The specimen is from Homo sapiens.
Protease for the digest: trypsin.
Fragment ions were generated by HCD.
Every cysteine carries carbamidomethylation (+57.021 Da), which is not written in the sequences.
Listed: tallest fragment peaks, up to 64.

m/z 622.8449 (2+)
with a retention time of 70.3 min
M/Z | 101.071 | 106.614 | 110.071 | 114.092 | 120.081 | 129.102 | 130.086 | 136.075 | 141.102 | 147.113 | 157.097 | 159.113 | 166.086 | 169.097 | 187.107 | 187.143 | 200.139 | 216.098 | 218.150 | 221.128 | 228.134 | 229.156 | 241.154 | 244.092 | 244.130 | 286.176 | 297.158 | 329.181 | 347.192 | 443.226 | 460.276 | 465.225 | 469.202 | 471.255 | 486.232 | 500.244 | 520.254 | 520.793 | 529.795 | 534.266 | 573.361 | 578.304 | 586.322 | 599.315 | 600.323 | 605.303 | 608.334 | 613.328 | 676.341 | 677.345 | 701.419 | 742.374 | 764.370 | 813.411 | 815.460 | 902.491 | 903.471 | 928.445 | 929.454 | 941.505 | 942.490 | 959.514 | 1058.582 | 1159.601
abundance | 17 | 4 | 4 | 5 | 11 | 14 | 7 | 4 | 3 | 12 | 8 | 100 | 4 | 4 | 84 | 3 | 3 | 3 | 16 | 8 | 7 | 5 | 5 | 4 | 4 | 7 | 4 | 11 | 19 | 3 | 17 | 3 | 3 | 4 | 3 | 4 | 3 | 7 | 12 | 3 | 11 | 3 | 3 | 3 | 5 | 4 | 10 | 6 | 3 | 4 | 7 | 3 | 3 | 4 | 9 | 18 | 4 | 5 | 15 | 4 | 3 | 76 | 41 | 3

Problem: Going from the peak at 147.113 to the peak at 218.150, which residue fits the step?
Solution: The distance between the peaks is 71.037, which fits the residue mass of alanine (A), 71.037.

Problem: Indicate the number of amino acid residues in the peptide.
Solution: It contains 12 residues.

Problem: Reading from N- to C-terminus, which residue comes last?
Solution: Residue: lysine (K).

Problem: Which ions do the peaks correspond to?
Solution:
| m/z | ion |
|---|---|
| 147.113 | y1 |
| 218.150 | y2 |
| 347.192 | y3 |
| 460.276 | y4 |
| 573.361 | y5 |
| 701.419 | y6 |
| 815.460 | y7 |
| 902.491 | y8 |
| 959.514 | y9 |
| 1058.582 | y10 |
| 529.795 | y10 2+ |
| 187.107 | b2 |
| 286.176 | b3 |
| 129.102 | y1-H2O |
| 130.086 | y1-NH3 |
| 200.139 | y2-H2O |
| 329.181 | y3-H2O |
| 941.505 | y9-H2O |
| 942.490 | y9-NH3 |
| 471.255 | y9-H2O 2+ |
| 520.793 | y10-H2O 2+ |
| 169.097 | b2-H2O |
| 159.113 | a2 |
| 157.097 | VG internal |
| 244.130 | VGS internal |
| 443.226 | SNQL internal |
| 101.071 | Q immonium |

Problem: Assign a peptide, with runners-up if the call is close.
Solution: SVVGSNQLIEAK
P(correct): 0.99

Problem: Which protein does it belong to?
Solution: Septin-2 (SEPTIN2, Q15019), residues 238 to 249.

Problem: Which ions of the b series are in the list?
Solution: b2 and b3.

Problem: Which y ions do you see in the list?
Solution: y1, y2, y3, y4, y5, y6, y7, y8, y9 and y10.